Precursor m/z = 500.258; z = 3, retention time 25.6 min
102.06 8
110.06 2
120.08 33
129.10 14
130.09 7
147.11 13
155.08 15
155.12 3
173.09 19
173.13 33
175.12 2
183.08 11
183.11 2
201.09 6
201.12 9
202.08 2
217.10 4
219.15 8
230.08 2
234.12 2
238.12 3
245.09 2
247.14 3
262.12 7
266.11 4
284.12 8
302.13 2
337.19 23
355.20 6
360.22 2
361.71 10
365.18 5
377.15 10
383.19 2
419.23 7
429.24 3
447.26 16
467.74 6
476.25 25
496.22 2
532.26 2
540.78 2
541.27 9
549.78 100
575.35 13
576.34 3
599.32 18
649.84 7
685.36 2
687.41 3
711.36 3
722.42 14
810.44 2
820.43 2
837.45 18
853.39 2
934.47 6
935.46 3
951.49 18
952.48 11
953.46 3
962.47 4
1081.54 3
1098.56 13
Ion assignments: 147.11 (y1 +K), 360.22 (y3 +NV), 447.26 (y4 +S), 575.35 (y5 +K), 722.42 (y6 +F), 361.71 (y6^2), 837.45 (y7 +D), 419.23 (y7^2), 951.49 (y8 +N), 476.25 (y8^2), 1098.56 (y9 +F), 549.78 (y9^2), 599.32 (y10^2 +V), 649.84 (y11^2 +T), 685.36 (y12^2 +A), 201.09 (b2 +EA), 302.13 (b3 +T), 129.10 (y1-H2O), 130.09 (y1-NH3), 429.24 (y4-H2O), 934.47 (y8-NH3), 467.74 (y8-NH3^2), 1081.54 (y9-NH3), 540.78 (y9-H2O^2), 541.27 (y9-NH3^2), 183.08 (b2-H2O), 284.12 (b3-H2O), 383.19 (b4-H2O), 102.06 (a1), 173.09 (a2), 173.13 (internal TV-CO), 183.11 (internal TV-H2O), 201.12 (internal TV), 202.08 (internal SN), 219.15 (internal VF-CO), 230.08 (internal ND), 234.12 (internal FN-CO), 247.14 (internal VF), 262.12 (internal FN), 377.15 (internal FND), 120.08 (Imm-F)
Proposed sequence: EATVFNDFKSNVK (99%)
Mods: none
Elemental formula: C67H103N17O22
Theoretical neutral mass: 1497.7464 Da
Intensity explained: 82%
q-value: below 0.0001
Protein: Chemotaxis methyl-accepting receptor HlyB-like 4HB MCP domain-containing protein (Celly_0932, F0RDL5)
Protein positions: 101-113
Species: Cellulophaga lytica

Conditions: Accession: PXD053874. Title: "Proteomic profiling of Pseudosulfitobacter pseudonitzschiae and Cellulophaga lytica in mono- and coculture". The study covers Cellulophaga lytica and Pseudosulfitobacter pseudonitzschiae. Experimental condition: material: cells from agar colonies; medium: RMAR agar (1.2% agar). Enzymatic digestion was performed using trypsin. The instrument in this experiment was Orbitrap Exploris 480; ions were fragmented by HCD.